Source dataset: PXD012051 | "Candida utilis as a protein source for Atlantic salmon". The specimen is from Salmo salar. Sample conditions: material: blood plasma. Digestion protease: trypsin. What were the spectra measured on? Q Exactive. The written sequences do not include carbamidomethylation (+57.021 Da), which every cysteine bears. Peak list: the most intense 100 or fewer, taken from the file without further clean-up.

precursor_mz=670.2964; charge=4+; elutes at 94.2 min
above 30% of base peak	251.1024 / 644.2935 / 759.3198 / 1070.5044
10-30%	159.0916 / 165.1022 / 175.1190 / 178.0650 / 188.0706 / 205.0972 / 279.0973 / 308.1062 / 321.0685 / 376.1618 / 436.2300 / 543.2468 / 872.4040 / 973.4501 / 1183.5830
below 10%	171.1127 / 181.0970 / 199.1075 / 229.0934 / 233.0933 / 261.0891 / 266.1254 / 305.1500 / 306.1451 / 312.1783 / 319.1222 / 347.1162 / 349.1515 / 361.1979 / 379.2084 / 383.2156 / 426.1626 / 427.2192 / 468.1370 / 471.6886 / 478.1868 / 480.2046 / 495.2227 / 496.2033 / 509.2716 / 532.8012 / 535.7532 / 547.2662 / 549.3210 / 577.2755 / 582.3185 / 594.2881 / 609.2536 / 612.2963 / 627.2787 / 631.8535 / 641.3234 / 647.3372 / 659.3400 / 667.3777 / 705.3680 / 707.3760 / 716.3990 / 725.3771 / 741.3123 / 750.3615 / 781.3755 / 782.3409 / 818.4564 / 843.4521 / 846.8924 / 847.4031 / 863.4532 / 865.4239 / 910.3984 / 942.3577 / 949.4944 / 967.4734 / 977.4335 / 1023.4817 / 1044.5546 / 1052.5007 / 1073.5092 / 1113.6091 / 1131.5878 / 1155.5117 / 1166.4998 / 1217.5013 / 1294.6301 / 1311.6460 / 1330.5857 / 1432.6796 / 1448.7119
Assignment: DYFCCWQGLHQIPTLDTCAHR
Estimated probability: 99%
Modifications: only the fixed ones | Chemical formula: C116H168N34O34S3 | Precursor mass error: -2.2 ppm | Bonds covered: 14 of 20 | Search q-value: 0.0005 | Taxon: Salmo salar | Measured neutral mass: 2677.156 Da
Annotated peaks: imm W 159.09, int. GL 171.11, y1 175.12, int. PT-H2O 181.10, int. PT 199.11, a2 251.10, b2-H2O 261.09, int. HQ 266.13, b2 279.10, int. FC 308.11, y2 312.18, int. CW-CO 319.12, int. CC 321.07, int. CW 347.12, int. LHQ 379.21, y3 383.22, b3 426.16, int. PTLD 427.22, int. QGLH 436.23, int. FCC 468.14, y9 2+ 535.75, y4 543.25, y5 644.29, y6-H2O 741.31, y6 759.32, y15-NH3 2+ 865.42, y7 872.40, y8 973.45, y9-H2O 1052.50, y9 1070.50, y10 1183.58, y11-NH3 1294.63, y11 1311.65, y12 1448.71